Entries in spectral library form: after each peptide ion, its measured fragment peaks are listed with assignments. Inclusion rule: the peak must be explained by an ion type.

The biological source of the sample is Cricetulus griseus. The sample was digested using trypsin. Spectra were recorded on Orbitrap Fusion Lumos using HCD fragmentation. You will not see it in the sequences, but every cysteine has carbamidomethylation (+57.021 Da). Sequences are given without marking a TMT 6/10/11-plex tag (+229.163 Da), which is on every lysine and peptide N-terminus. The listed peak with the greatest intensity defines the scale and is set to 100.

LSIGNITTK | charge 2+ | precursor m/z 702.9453
230.170 100% = tag ion
315.259 26% = a1
343.255 36% = b1
376.276 29% = y1
402.292 7% = a2
412.276 5% = b2-18
430.286 43% = b2
477.323 18% = y2
515.376 9% = a3
543.370 16% = b3
578.371 32% = y3
600.391 11% = b4
686.440 8% = a5
691.455 14% = y4
694.431 11% = parent-17^2
714.435 37% = b5
799.523 8% = a6
805.497 7% = y5
827.518 19% = b6
862.519 37% = y6
928.566 12% = b7
975.603 12% = y7
1062.635 33% = y8
ID confidence: 0.99

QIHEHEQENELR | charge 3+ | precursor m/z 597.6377
175.119 63% = y1
230.170 40% = tag ion
239.114 16% = internal-HE-28
249.098 28% = internal-HE-18
267.109 36% = internal-HE
288.203 70% = y2
304.689 36% = b3^2
330.234 18% = a1
358.229 91% = b1
369.212 16% = b4^2
437.740 31% = b5^2
443.317 27% = a2
471.312 100% = b2
502.262 20% = b6^2
527.749 18% = y8^2
531.288 26% = y4
566.290 17% = b7^2
580.376 22% = a3
608.371 74% = b3
660.331 27% = y5
709.419 24% = a4
737.414 77% = b4
771.365 22% = y6-17
788.389 68% = y6
899.420 19% = y7-18
917.432 72% = y7
1054.491 37% = y8
1183.533 15% = y9
ID confidence: 0.99

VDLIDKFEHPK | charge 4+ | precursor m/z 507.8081
120.081 9% = Imm-F
230.170 32% = tag ion
237.168 25% = y2^2
267.109 3% = internal-EH
301.244 3% = a1
305.698 4% = y3^2
329.239 5% = b1
376.276 37% = y1
444.266 24% = b2
473.292 5% = internal-DK
473.328 100% = y2
505.334 2% = internal-KF
519.301 4% = b9^3
557.350 26% = b3
571.863 37% = b6^2
610.387 3% = y3
634.376 6% = internal-KFE
645.398 26% = b7^2
670.434 6% = b4
679.896 3% = y7^2
709.918 55% = b8^2
749.403 4% = internal-DKFE
778.448 6% = b9^2
785.461 19% = b5
ID confidence: 0.99

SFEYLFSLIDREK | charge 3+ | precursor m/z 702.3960
120.081 41% = Imm-F
136.076 25% = Imm-Y
230.171 100% = tag ion
289.208 13% = a1
317.203 23% = b1
331.214 67% = y3^2
376.277 40% = y1
464.271 15% = b2
505.320 24% = y2
593.314 65% = b3
644.394 17% = y3-17
661.421 18% = y3
696.727 14% = parent-17^3
728.383 14% = a4
756.378 80% = b4
756.936 14% = y10^2
757.438 14% = y10^2+i
759.421 34% = y4-17
869.462 66% = b5
872.505 20% = y5-17
894.992 13% = y12^2
1016.531 22% = b6
1072.623 14% = y7-17
1085.552 20% = b7-18
1089.648 21% = y7
1103.562 23% = b7
1236.717 27% = y8
1349.801 15% = y9
ID confidence: 0.99

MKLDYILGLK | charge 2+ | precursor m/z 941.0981
230.170 100% = tag ion
361.210 12% = b1
376.276 37% = y1
489.361 21% = y2
546.381 41% = y3
555.326 11% = b5^2
659.466 20% = y4
690.472 12% = a2
803.560 11% = a3
831.546 11% = b3
935.615 39% = y6
946.579 89% = b4
1081.647 15% = a5
1109.647 31% = b5
1194.732 27% = a6
1222.728 33% = b6
1335.815 21% = b7
ID confidence: 0.99